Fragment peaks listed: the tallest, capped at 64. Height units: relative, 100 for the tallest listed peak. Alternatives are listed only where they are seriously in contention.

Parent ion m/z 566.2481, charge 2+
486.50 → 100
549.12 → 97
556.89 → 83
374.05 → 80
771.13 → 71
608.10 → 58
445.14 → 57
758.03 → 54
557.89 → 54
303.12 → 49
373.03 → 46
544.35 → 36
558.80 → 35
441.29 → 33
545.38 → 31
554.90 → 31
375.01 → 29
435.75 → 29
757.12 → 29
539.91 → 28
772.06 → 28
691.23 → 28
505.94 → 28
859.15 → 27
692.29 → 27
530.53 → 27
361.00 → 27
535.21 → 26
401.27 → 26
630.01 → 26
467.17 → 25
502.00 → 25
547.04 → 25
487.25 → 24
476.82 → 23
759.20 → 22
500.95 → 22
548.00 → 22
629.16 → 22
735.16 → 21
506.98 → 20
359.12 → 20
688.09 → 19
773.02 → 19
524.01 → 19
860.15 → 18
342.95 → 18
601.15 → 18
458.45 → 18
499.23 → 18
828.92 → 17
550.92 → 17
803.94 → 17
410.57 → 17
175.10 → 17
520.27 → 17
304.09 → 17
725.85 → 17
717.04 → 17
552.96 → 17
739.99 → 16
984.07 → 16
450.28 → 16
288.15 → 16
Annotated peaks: 175.10: y(1), 303.12: y(3), 342.95: b(3)-H2O, 361.00: b(3), 374.05: y(4), 375.01: y(4) isotope, 445.14: y(5), 486.50: y(9) 2+, 505.94: b(4)-H2O, 524.01: b(4), 556.89: p-H2O 2+, 608.10: y(6), 758.03: b(6), 759.20: b(6) isotope, 771.13: y(7), 772.06: y(7) isotope
Shortlist:
1. C(cam)AQ(deam)YYAAGAR - 0.90
Precursor error: +0.1 ppm | Share of listed intensity explained: 38% | Cleavages seen: 7 of 9 | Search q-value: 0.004 | Precursor neutral mass: 1130.482 Da | Residues the ladder does not order: A2-Q3, G8-A9

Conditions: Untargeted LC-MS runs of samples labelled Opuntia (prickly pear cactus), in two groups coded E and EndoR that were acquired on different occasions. Digested with trypsin. Ion dissociation was performed by CID. The fragment scans are low resolution (about ±0.5 m/z).